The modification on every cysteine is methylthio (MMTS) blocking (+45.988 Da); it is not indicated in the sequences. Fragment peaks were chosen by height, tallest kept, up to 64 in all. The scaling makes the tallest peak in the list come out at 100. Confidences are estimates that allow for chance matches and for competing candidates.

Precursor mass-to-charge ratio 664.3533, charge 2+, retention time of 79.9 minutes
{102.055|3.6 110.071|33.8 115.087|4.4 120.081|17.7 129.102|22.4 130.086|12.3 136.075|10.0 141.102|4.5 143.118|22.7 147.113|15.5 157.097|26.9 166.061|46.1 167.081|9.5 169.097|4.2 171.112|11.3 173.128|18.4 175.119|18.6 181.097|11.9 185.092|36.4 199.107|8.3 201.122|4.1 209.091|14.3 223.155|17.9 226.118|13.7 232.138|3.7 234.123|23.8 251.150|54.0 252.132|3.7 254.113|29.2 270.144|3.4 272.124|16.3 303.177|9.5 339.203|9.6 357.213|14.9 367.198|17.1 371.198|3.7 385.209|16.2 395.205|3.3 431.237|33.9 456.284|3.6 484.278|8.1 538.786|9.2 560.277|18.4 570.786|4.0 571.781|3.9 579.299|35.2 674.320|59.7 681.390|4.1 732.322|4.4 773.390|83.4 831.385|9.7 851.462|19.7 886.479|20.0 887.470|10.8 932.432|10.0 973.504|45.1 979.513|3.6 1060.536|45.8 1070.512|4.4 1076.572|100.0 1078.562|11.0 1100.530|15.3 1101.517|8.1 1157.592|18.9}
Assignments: 773.390 -> y8, 674.320 -> y7, 1060.536 -> y11, 973.504 -> y10, 579.299 -> y12(2+), 431.237 -> y5, 254.113 -> int. PSS-H2O, 143.118 -> a2, 886.479 -> y9, 1157.592 -> y12, 175.119 -> y1, 560.277 -> y6, 272.124 -> int. PSS, 385.209 -> int. LPSS, 171.112 -> b2, 1078.562 -> b12-H2O, 303.177 -> y3, 484.278 -> int. PSSIV, 570.786 -> y12-NH3(2+), 232.138 -> y2, 102.055 -> imm(E)
Interpretation: GLPSSIVNEGAAGR
P(correct): 99%
Competing matches: none close
Mods: none
Molecular formula: C55H94N18O20
Precursor mass error: +2.2 ppm
Intensity explained: 43%
Cleavages seen: 11 of 13
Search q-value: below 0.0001
Precursor neutral mass: 1326.692 Da
Residues whose order the peaks leave open: G1-L2, G10-A11

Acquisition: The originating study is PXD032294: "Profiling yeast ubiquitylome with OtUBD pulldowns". The biological source of the sample is Saccharomyces cerevisiae. Sample details: material: whole cell lysate, affinity pulldown eluate; medium: YPD; time: mid-exponential phase. Digestion: trypsin. Acquired on Q Exactive.